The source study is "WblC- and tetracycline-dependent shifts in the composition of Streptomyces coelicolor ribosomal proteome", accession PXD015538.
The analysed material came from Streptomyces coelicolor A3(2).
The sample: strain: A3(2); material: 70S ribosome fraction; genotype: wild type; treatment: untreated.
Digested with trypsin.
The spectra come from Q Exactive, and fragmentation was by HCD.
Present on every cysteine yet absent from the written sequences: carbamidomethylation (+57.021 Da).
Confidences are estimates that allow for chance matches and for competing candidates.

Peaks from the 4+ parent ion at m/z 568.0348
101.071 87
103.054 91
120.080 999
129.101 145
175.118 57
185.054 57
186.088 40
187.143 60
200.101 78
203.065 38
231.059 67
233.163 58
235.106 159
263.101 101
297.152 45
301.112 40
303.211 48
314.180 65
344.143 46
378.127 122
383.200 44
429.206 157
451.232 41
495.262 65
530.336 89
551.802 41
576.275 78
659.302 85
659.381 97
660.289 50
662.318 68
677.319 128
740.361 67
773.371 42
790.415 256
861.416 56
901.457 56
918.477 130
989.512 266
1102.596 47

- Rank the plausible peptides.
  KGQDFTLDDFLAQMEQVRK
Certainty: almost certain, 99%
Other contenders: none

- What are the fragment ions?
  Q immonium: 101.07
F immonium: 120.08
y1-H2O: 129.10
int. GQ: 186.09
int. AQ: 200.10
int. DD-CO: 203.07
int. DD: 231.06
int. DF-CO: 235.11
int. DF: 263.10
b3-NH3: 297.15
int. GQD: 301.11
y2: 303.21
b3: 314.18
int. LDD: 344.14
int. DDF: 378.13
b4: 429.21
y7-NH3^2: 451.23
y8^2: 495.26
y4: 530.34
y9^2: 551.80
b5: 576.28
b6-H2O: 659.30
y5: 659.38
b6-NH3: 660.29
b6: 677.32
b13^2: 740.36
b7-NH3: 773.37
b7: 790.42
y7-NH3: 901.46
y7: 918.48
y8: 989.51
y9: 1102.60